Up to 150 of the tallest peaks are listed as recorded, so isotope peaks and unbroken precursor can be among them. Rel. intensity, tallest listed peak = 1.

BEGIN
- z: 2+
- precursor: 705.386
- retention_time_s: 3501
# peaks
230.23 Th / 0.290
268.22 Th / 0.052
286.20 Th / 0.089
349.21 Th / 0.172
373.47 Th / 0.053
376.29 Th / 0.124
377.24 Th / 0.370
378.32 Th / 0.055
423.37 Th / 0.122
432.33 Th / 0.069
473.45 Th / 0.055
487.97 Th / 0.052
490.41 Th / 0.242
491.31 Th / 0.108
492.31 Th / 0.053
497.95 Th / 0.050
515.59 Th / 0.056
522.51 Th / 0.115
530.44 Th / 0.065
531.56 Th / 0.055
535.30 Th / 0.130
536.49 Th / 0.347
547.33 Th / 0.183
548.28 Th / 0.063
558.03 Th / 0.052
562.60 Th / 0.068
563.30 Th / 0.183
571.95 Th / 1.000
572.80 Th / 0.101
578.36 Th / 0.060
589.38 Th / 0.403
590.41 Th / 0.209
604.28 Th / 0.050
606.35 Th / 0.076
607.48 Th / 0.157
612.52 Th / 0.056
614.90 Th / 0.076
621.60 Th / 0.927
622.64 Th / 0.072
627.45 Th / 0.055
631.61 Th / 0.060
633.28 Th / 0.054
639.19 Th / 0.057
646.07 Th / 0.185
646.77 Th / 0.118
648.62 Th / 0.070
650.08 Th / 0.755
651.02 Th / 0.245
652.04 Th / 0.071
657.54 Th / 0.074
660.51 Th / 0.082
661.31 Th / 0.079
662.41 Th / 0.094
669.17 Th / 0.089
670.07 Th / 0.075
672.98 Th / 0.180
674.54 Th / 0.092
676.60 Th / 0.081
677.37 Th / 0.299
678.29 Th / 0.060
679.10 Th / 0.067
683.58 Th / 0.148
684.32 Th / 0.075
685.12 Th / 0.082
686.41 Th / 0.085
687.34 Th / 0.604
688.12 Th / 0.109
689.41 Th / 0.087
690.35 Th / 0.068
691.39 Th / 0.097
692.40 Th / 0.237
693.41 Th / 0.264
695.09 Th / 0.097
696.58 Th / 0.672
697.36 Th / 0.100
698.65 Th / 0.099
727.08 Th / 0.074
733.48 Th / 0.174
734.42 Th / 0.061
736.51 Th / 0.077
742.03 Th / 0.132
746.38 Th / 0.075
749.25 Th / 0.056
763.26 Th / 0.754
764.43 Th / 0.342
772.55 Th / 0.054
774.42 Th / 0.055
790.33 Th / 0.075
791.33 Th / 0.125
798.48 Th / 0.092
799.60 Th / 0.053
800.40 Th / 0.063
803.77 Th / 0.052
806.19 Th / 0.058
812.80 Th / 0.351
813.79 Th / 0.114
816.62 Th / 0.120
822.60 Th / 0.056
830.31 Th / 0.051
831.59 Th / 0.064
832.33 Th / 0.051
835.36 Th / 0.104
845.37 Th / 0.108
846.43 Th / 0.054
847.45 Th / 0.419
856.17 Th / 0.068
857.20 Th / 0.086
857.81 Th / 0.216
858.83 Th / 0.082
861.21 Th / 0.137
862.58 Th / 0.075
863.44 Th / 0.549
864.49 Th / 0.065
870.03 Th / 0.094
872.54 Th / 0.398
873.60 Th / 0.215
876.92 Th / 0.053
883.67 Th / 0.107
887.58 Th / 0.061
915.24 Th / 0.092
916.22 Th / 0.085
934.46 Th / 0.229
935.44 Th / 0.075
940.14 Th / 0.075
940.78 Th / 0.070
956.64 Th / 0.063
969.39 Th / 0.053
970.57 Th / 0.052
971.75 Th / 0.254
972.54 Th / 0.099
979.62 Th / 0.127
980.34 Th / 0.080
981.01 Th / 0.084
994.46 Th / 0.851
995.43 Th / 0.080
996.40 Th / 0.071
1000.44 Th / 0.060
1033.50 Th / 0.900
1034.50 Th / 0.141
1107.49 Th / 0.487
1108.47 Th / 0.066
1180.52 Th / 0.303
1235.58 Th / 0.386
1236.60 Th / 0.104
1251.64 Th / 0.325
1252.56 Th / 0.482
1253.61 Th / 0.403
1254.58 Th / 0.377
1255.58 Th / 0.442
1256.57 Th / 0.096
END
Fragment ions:
m/z 547.33: y4
m/z 733.48: y6 +SV
m/z 847.45: y7 +N
m/z 1033.50: y8 +W
m/z 377.24: b1 +[TMT6plex]-F
m/z 563.30: b2 +W
m/z 677.37: b3 +N
m/z 863.44: b5 +SV
m/z 994.46: b6 +M
m/z 1107.49: b7 +I
m/z 1235.58: b8 +Q
m/z 746.38: b4-H2O
m/z 845.37: b5-H2O
m/z 349.21: a1
m/z 535.30: a2
m/z 696.58: parent-H2O++
m/z 378.32: b1 M+1
m/z 548.28: y4 M+1
m/z 678.29: b3 M+1
m/z 734.42: y6 M+1
m/z 864.49: b5 M+1
m/z 995.43: b6 M+1
m/z 1034.50: y8 M+1
m/z 1108.47: b7 M+1
m/z 1236.60: b8 M+1
Putative peptide: [TMT6plex]-FWNSVMIQR
Confidence: 0.99
Could also be: none found
Calculated mass: 1408.7488 Da | Explained intensity: 26% | Cleavages seen: 7 of 8 | Precursor neutral mass: 1408.757 Da | Order not fixed by the main ion series: S4-V5

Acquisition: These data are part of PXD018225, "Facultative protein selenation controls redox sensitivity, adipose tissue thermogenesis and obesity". The biological source of the sample is Mus musculus. Digestion: trypsin. These are CID spectra acquired on LTQ Orbitrap Velos. Low-resolution MS/MS; allow 0.5 m/z on fragment masses.